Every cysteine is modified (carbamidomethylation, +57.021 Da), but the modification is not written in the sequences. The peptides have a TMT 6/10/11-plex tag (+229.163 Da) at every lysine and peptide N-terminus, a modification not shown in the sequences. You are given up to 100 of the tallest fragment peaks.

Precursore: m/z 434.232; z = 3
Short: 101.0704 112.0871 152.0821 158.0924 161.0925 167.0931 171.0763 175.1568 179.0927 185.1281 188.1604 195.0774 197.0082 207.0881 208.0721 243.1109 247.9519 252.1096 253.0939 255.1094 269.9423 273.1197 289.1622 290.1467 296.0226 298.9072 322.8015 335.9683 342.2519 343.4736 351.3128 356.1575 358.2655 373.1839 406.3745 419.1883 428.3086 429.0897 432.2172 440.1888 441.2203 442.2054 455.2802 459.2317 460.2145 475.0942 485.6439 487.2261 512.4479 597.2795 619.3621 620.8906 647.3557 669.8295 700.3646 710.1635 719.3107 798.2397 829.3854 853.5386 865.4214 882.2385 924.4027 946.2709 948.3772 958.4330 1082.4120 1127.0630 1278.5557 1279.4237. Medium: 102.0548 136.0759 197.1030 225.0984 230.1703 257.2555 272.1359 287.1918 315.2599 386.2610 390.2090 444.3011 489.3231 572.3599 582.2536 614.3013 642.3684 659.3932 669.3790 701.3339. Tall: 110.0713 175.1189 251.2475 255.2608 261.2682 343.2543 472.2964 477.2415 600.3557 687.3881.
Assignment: LEQSHSTNR (99%)
Modified residues: only the fixed ones | Intensity explained: 64% | Cleavages seen: 8 of 8 | Protein match: Outer dense fiber protein 2 (MGAL_10B014479, A0A8B6FSY5) | Order not fixed by the main ion series: none
Ions assigned: {"101.0704": "immonium Q", "102.0548": "immonium E", "110.0713": "immonium H", "112.0871": "immonium R-NH3", "158.0924": "y1-NH3", "175.1189": "y1", "197.1030": "internal-SH-CO", "207.0881": "internal-SH-H2O", "225.0984": "internal-SH", "230.1703": "whole tag", "272.1359": "y2-NH3", "289.1622": "y2", "315.2599": "a1", "343.2543": "b1", "373.1839": "y3-NH3", "390.2090": "y3", "440.1888": "internal-QSHS", "444.3011": "a2", "459.2317": "y4-H2O", "460.2145": "y4-NH3", "472.2964": "b2", "477.2415": "y4", "572.3599": "a3", "597.2795": "y5-NH3", "600.3557": "b3", "614.3013": "y5", "659.3932": "a4", "669.3790": "b4-H2O", "687.3881": "b4", "701.3339": "y6", "829.3854": "y7", "958.4330": "y8"}

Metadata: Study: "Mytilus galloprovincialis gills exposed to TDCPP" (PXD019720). The material is from Mytilus galloprovincialis. Experimental condition: run type: fraction series; material: gills; mixed conditions: control, solvent control (acetone) and TDCPP 10 µg/L at 7 and 28 days; extract: high pH reversed-phase peptide fraction; fraction: fraction 6. The proteins had been digested by trypsin. These spectra were measured on LTQ Orbitrap Elite.